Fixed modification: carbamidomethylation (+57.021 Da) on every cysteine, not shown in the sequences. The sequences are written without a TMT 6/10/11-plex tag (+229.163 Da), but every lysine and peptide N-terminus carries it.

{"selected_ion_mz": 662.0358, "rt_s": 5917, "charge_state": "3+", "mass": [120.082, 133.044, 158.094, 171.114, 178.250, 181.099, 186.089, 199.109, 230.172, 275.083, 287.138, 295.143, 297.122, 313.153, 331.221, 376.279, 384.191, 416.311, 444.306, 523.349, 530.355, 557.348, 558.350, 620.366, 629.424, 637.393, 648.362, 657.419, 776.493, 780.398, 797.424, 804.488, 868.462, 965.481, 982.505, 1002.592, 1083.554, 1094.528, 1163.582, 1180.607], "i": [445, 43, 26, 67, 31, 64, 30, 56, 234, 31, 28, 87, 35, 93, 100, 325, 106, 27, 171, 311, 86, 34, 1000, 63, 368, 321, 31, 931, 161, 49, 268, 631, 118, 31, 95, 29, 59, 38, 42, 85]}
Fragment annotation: y1 376.279; y2 523.349; y3 637.393; y4 797.424; y5 868.462; y6 982.505; y7 1083.554; y8 1180.607; b1 331.221; b2 444.306; b3 558.350; b4 657.419; b5 804.488; b7 1002.592; y3-17 620.366; y4-17 780.398; y6-17 965.481; y8-17 1163.582; a2 416.311; a3 530.355; a4 629.424; a5 776.493; internal NA-28 158.094; internal PT-28 171.114; internal PT-18 181.099; internal NA 186.089; internal PT 199.109; internal CN 275.083; internal TNA 287.138; internal PTN-18 295.143; internal PTN 313.153; internal PTNA 384.191; imm(F) 120.082; imm(C(cam)) 133.044; intact tag 230.172
Possible peptides:
1. TLNVFPTNACNFK	confident
Chemical formula: C84[13C]8H144N20[15N]2O24S
Theoretical neutral mass: 1983.0654 Da
Cleavages seen: 12 of 12
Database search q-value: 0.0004
Neutral mass: 1983.086 Da
Cleavage: one end was not made by the enzyme
Order taken from the database: none

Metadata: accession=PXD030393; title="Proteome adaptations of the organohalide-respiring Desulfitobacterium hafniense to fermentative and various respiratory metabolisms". Sample source (organism): Desulfitobacterium hafniense DCB-2. For digestion, trypsin was used. Acquired on Orbitrap Fusion Lumos with HCD.